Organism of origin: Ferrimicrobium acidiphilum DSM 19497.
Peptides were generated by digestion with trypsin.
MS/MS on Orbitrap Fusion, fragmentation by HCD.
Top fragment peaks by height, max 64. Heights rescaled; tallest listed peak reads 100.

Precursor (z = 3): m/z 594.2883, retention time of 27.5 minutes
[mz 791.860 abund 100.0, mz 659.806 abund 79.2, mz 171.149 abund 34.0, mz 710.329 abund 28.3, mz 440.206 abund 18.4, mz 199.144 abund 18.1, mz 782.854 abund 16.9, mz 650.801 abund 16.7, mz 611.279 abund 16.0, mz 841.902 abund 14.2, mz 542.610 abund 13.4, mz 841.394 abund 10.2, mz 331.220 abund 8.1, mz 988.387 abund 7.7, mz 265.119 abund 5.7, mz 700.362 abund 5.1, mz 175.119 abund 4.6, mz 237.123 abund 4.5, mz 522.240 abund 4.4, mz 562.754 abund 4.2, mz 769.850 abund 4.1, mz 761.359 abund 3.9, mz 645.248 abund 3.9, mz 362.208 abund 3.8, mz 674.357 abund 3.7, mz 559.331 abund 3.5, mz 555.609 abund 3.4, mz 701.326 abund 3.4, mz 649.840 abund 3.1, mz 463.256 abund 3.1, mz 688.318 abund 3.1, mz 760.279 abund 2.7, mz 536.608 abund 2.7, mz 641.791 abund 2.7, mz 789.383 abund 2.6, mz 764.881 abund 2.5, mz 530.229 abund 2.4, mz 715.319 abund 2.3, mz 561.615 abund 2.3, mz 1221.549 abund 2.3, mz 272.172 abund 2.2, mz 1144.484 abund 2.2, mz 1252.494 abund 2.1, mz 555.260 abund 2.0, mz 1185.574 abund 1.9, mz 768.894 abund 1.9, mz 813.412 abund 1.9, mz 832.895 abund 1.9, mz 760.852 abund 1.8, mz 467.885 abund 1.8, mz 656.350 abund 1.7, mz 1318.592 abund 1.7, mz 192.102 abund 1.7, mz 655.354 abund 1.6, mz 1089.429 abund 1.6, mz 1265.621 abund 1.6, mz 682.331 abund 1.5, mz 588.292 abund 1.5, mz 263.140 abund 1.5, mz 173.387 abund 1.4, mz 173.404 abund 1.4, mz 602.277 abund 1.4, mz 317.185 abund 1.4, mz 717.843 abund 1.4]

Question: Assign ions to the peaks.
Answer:
  791.86 y13++
  659.81 y11++
  171.15 a2
  710.33 y12++
  199.14 b2
  782.85 y13-H2O++
  650.80 y11-H2O++
  611.28 y10++
  841.90 y14++ M+1
  841.39 y14++
  331.22 y2
  265.12 int. YT
  175.12 y1
  237.12 int. YT-CO
  562.75 y9++
  645.25 int. PPGYDD
  362.21 b3
  674.36 y5
  559.33 y4
  701.33 y12-H2O++
  463.26 b4
  789.38 y6
  530.23 int. PPGYD
  1221.55 y10
  656.35 y5-H2O
  1318.59 y11
  263.14 int. VY
  602.28 y10-H2O++

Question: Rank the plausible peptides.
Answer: VVYTPPGYDDDLDRR (99%)

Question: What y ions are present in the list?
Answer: y1, y2, y4, y5, y6, y9, y10, y11, y12, y13 and y14.